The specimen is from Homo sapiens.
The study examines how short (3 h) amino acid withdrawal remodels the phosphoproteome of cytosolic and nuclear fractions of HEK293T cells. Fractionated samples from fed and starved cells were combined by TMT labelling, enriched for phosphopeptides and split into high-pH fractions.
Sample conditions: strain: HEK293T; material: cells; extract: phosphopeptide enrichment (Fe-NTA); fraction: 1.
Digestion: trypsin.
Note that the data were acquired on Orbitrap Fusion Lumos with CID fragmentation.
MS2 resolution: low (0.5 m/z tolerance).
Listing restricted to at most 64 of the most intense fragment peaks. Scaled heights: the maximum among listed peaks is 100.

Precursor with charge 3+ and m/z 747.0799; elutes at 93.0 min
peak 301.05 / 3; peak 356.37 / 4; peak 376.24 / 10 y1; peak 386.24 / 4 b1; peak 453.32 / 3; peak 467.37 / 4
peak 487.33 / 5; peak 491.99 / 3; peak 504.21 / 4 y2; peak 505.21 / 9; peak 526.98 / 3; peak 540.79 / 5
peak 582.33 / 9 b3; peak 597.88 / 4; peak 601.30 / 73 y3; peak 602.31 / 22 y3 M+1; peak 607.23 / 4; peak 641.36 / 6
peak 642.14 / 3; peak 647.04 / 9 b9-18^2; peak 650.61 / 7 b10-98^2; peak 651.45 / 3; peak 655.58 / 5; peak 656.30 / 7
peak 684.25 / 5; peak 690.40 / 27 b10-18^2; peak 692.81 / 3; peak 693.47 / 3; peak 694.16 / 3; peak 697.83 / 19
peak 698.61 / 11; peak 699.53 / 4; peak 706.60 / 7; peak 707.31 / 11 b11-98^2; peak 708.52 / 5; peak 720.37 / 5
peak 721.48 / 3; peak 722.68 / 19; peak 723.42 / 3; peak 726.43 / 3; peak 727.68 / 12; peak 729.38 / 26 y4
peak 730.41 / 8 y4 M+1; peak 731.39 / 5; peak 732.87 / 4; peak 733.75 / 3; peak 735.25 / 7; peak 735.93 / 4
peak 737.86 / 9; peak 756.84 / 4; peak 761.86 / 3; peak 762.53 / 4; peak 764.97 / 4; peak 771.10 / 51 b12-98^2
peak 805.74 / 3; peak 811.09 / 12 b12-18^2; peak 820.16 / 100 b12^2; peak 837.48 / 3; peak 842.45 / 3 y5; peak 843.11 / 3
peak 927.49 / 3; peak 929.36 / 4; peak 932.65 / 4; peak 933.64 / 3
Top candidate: (tmt)-RPVSAIFT(ph)ESIQPQK(tmt)
ID confidence: toss-up
Other candidates: (tmt)-RPVSAIFTES(ph)IQPQK(tmt) (long shot); (tmt)-RPVS(ph)AIFTESIQPQK(tmt) (long shot)
The peaks do not settle the modification site.
From protein: Uncharacterized protein KIAA1671 (KIAA1671, Q9BY89)
Protein positions: 241-255
Taxon: Homo sapiens
Neutral mass: 2238.218 Da